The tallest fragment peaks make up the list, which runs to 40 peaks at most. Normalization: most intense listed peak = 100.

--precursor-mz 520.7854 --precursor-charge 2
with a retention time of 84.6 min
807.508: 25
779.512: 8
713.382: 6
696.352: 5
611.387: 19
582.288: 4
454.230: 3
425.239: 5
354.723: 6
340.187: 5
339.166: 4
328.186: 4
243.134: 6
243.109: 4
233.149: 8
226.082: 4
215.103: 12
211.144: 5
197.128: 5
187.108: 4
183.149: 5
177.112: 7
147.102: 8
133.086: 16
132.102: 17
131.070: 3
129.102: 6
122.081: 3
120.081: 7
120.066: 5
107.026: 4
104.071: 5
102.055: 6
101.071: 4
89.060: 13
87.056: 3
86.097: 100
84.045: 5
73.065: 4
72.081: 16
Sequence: VDLPIENQL, high, 98%
PTMs: none
Elemental formula: C46H77N11O16
Error: +1.2 ppm
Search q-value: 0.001
Interpreted peaks:
132.102: y1
713.382: y6
215.103: b2
328.186: b3
425.239: b4
243.134: y2-NH3
696.352: y6-NH3
187.108: a2
183.149: int. LP-CO
211.144: int. LP
243.109: int. NQ
340.187: int. PIE
454.230: int. PIEN
582.288: int. PIENQ
72.081: V immonium
84.045: E-H2O immonium
86.097: L/I immonium
87.056: N immonium
101.071: Q immonium
102.055: E immonium

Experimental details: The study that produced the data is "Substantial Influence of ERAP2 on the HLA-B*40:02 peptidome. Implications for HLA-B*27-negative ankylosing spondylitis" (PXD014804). Organism: Homo sapiens. Enzyme: none (no digestion step). Acquisition: HCD on Q Exactive.